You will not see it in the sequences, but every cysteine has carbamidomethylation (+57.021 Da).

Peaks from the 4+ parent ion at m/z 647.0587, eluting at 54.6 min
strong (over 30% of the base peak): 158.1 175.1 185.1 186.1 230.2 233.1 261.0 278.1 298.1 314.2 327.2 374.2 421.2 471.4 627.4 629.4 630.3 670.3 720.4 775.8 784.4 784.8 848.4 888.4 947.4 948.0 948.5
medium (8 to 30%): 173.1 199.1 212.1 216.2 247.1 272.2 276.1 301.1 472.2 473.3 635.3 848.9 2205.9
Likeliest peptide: YNANDNPTKQTAFSQYDRPQAR [90%]
Formula: C110H165N35O38; Bonds covered: 9 of 21; Organism: Escherichia coli; Neutral mass: 2584.206 Da; Residues the ladder does not order: Y1-N2, A3-N6, P7-T8, T11-D17, Q20-A21
What each peak is: y(1)-NH3 158.1, y(1) 175.1, b(2)-NH3 261.0, b(2) 278.1, y(5)^2 314.2, y(3) 374.2, y(4) 471.4, y(5) 627.4, y(11)^2 or y(17)^3 670.3, y(12)^2 720.4, y(13)^2 784.4, y(14)^2 848.4, y(7)-NH3 888.4, y(16)^2 948.0

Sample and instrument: The sample was taken from Escherichia coli. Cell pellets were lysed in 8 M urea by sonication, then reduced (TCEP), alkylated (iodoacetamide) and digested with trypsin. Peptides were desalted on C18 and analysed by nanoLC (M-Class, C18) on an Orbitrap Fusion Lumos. Recorded for this sample: material: cells. Enzymatic digestion was performed using trypsin. Spectrometer: Orbitrap Fusion Lumos. MS2 resolution: low (0.5 m/z tolerance).